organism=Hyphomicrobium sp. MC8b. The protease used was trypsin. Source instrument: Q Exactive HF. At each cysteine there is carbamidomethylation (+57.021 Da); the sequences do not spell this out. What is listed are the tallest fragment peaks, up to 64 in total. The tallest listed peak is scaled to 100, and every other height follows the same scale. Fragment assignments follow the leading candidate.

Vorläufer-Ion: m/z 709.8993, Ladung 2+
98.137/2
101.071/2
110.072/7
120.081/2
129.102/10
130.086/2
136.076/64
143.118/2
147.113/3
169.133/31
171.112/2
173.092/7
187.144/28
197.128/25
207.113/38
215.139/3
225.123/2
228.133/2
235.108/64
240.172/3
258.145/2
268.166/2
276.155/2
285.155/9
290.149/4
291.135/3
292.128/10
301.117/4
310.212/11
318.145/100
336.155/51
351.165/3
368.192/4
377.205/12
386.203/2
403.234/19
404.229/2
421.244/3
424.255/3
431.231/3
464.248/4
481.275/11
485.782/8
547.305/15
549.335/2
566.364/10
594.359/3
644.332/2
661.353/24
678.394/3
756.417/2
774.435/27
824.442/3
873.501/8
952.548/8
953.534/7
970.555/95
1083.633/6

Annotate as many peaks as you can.
147.113 y1
276.155 y2
377.205 y3
547.305 y5
661.353 y6
774.435 y7
873.501 y8
970.555 y9
485.782 y9 2+
1083.633 y10
235.108 b2
336.155 b3
129.102 y1-H2O
130.086 y1-NH3
258.145 y2-H2O
756.417 y7-H2O
952.548 y9-H2O
953.534 y9-NH3
318.145 b3-H2O
431.231 b4-H2O
207.113 a2
143.118 GL-CO internal
169.133 PV-CO internal
171.112 GL internal
173.092 AT internal
187.144 TI-CO internal
197.128 PV internal
215.139 TI internal
228.133 IN internal
285.155 ING internal
310.212 IPV internal
386.203 NGLT internal
424.255 PVIN internal
481.275 PVING internal
594.359 PVINGL internal
136.076 imm(Y)

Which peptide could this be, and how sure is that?
YATIPVINGLTEK 0.99

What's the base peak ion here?
The peak at m/z 318.145 comes from b3-H2O, that is, the first 3 residues (YAT), charge 1+ after loss of water.